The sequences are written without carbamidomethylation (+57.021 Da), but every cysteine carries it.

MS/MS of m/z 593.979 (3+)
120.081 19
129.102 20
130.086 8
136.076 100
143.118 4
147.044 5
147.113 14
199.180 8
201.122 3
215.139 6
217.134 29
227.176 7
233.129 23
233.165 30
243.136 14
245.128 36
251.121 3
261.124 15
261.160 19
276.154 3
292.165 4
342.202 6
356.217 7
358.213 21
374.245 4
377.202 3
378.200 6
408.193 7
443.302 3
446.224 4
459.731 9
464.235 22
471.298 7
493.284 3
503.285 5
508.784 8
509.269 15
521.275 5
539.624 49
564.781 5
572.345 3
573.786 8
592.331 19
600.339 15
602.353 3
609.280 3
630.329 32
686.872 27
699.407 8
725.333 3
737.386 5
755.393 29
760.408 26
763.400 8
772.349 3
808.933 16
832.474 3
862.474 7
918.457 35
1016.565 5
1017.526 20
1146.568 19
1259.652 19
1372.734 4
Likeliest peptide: YPFILEVYYKSTEK (prob. 0.99)
Modified residues: none | Intensity explained: 95% | Bond coverage: 13 of 13 | Observed mass: 1778.915 Da
Identified fragments:
120.081,F immonium
129.102,y1-18
130.086,y1-17
136.076,Y immonium
147.113,y1
199.180,int(IL-28)
215.139,int(LE-28)
217.134,int(PF-28)
227.176,int(IL)
233.129,a2
233.165,int(FI-28)
243.136,int(LE)
245.128,int(PF)
261.124,b2
261.160,int(FI)
276.154,y2
292.165,int(YK)
342.202,int(LEV)
356.217,int(ILE)
358.213,int(PFI)
374.245,int(FIL)
377.202,y3
378.200,y6^2
408.193,b3
446.224,y4-18
459.731,y7^2
464.235,y4
471.298,int(PFIL)
493.284,a4
503.285,int(FILE)
509.269,y8^2
521.275,b4
539.624,y13^3
564.781,y9-18^2
573.786,y9^2
592.331,y5
600.339,int(PFILE)
630.329,y10^2
686.872,y11^2
699.407,int(PFILEV)
737.386,y6-18
755.393,y6
760.408,y12^2
763.400,b6
808.933,y13^2
862.474,b7
918.457,y7
1017.526,y8
1146.568,y9
1259.652,y10
1372.734,y11

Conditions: Conditions of this sample: run type: standard. Method used for fragmentation: HCD. Origin: chemical peptide synthesis.